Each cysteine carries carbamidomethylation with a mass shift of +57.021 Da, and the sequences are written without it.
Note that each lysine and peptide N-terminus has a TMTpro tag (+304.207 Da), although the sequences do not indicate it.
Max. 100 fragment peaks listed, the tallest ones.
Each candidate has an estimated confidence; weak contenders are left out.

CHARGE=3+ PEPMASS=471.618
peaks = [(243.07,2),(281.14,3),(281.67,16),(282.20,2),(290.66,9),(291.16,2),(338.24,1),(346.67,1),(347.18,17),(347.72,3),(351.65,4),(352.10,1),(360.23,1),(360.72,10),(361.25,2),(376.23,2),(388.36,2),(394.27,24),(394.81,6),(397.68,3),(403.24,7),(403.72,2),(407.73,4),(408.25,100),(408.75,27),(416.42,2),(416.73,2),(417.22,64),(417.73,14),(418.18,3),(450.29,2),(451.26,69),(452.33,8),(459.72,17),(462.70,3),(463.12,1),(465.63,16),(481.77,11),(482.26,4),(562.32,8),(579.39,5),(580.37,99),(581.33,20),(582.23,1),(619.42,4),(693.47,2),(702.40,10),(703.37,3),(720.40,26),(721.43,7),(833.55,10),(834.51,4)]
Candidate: AWGTIEK
Confidence: near certain
Molecular formula: C53[13C]14H107N11[15N]4O17
Calculated monoisotopic mass: 1411.8320 Da
Matched intensity: 76%
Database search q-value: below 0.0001
Order not fixed by the main ion series: W2-G3
Explained peaks: y1 at 451.26; y2 at 580.37; y2²⁺ at 290.66; y3 at 693.47; y3²⁺ at 347.18; y4²⁺ at 397.68; b1 at 376.23; b3 at 619.42; b4 at 720.40; b4²⁺ at 360.72; b5²⁺ at 417.22; b6²⁺ at 481.77; b4-H2O at 702.40; b5-H2O²⁺ at 408.25; b2²⁺ or y2-H2O²⁺ at 281.67; b5 or y5-H2O at 833.55; precursor-H2O³⁺ at 465.63; y1 M+1 at 452.33; y2 M+1 at 581.33; b4-H2O M+1 at 703.37; b4 M+1 at 721.43

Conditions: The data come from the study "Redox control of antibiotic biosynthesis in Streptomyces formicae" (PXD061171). Organism of origin: Streptomyces formicae. Experimental condition: material: whole-cell biomass; medium: SFM agar; time: 5 days growth. The peptides result from digestion with trypsin. Precursors were fragmented using CID; instrument: Orbitrap Eclipse. Fragment masses are of low resolution, good to about 0.5 m/z.